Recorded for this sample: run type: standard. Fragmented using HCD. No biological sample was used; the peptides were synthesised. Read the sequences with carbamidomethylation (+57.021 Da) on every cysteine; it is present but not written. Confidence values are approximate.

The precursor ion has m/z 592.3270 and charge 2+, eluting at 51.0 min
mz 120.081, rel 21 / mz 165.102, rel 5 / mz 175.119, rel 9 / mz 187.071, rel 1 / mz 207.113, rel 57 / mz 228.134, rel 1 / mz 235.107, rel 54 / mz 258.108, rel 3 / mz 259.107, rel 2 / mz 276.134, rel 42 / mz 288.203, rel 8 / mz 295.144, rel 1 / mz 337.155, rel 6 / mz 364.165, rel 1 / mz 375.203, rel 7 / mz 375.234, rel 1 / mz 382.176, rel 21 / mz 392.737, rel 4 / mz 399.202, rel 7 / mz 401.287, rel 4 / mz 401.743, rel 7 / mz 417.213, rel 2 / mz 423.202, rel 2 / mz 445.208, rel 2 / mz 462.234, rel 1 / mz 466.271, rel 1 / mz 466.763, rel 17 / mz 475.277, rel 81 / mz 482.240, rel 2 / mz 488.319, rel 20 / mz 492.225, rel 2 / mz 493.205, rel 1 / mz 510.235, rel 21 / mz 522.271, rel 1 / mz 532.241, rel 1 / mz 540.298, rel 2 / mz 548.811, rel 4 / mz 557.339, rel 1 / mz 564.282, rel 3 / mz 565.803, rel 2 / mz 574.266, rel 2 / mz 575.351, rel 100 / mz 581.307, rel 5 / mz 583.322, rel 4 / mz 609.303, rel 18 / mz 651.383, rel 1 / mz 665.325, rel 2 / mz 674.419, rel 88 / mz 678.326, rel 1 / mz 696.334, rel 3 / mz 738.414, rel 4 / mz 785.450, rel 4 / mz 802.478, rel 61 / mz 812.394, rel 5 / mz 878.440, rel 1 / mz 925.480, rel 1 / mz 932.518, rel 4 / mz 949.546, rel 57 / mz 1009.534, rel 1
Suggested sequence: SFFQVSSLLR
Probability correct: 99%
Modifications: none | Matched intensity: 93% | Precursor neutral mass: 1182.639 Da | Residues whose order the peaks leave open: none
Ions assigned: 575.351 y5, 674.419 y6, 475.277 y8 2+, 802.478 y7, 949.546 y8, 207.113 a2, 235.107 b2, 276.134 internal FQ, 510.235 b4, 382.176 b3, 120.081 Imm-F, 488.319 y4, 609.303 b5, 466.763 y8-NH3 2+, 175.119 y1, 288.203 y2, 401.743 y7 2+, 375.203 internal FQV, 581.307 a5, 548.811 y9 2+, 583.322 prec-H2O 2+, 401.287 y3, 392.737 y7-H2O 2+, 785.450 y7-NH3, 932.518 y8-NH3, 696.334 b6, 423.202 internal FFQ, 482.240 a4, 492.225 b4-H2O, 540.298 y9-NH3 2+, 295.144 internal FF, 493.205 b4-NH3, 678.326 b6-H2O, 1009.534 b9, 228.134 internal QV, 462.234 internal FQVS, 878.440 b8-H2O, 364.165 b3-H2O, 522.271 internal FFQV, 557.339 y5-H2O, 466.271 y8-H2O 2+